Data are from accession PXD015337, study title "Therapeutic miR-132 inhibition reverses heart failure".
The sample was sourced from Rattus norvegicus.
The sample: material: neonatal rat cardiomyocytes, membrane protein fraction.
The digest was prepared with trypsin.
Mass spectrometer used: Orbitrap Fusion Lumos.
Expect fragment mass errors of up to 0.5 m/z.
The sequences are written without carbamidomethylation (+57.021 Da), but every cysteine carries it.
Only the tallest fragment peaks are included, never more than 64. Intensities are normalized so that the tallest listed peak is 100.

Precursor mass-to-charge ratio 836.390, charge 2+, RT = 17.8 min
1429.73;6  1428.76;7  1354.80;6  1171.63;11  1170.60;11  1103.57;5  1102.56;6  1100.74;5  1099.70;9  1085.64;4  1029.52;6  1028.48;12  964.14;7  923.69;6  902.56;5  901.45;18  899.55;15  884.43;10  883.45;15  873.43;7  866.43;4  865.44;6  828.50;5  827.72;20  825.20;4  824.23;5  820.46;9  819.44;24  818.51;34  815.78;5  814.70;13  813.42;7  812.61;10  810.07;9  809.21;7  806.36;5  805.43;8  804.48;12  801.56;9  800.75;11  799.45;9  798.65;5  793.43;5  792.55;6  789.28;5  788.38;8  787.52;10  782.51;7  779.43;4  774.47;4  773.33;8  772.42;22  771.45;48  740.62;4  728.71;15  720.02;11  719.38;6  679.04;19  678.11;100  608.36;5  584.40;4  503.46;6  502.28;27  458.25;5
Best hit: ESTPGTAEGAPATPEEK
Estimated confidence: probable, 90%
Other contenders: n/a
Chemical formula: C69H110N18O30 | Cleavages seen: 7 of 16 | Source protein: Small muscular protein (Smpx, Q925F0) | Residues: 35-51 | Protein's organism: Rattus norvegicus | Order not fixed by the main ion series: E1-S2, P4-T6, G9-A10, P11-T13, P14-K17
Annotation:
1429.73;6[none]  1428.76;7[none]  1354.80;6[y(14)]  1171.63;11[none]  1170.60;11[b(13)]  1103.57;5[none]  1102.56;6[none]  1100.74;5[y(11) isotope]  1099.70;9[y(11)]  1085.64;4[none]  1029.52;6[y(10) isotope]  1028.48;12[y(10)]  964.14;7[none]  923.69;6[none]  902.56;5[b(10) isotope]  901.45;18[b(10)]  899.55;15[y(9)]  884.43;10[b(10)-H2O isotope]  883.45;15[b(10)-H2O]  873.43;7[a(10)]  866.43;4[none]  865.44;6[none]  828.50;5[none]  827.72;20[parent-H2O++]  825.20;4[none]  824.23;5[none]  820.46;9[none]  819.44;24[none]  818.51;34[none]  815.78;5[none]  814.70;13[none]  813.42;7[none]  812.61;10[none]  810.07;9[none]  809.21;7[none]  806.36;5[none]  805.43;8[none]  804.48;12[none]  801.56;9[none]  800.75;11[none]  799.45;9[none]  798.65;5[none]  793.43;5[none]  792.55;6[none]  789.28;5[none]  788.38;8[none]  787.52;10[none]  782.51;7[none]  779.43;4[none]  774.47;4[none]  773.33;8[none]  772.42;22[y(7) isotope]  771.45;48[y(7)]  740.62;4[none]  728.71;15[y(15)++]  720.02;11[none]  719.38;6[none]  679.04;19[none]  678.11;100[y(14)++]  608.36;5[none]  584.40;4[none]  503.46;6[y(4) isotope]  502.28;27[y(4)]  458.25;5[none]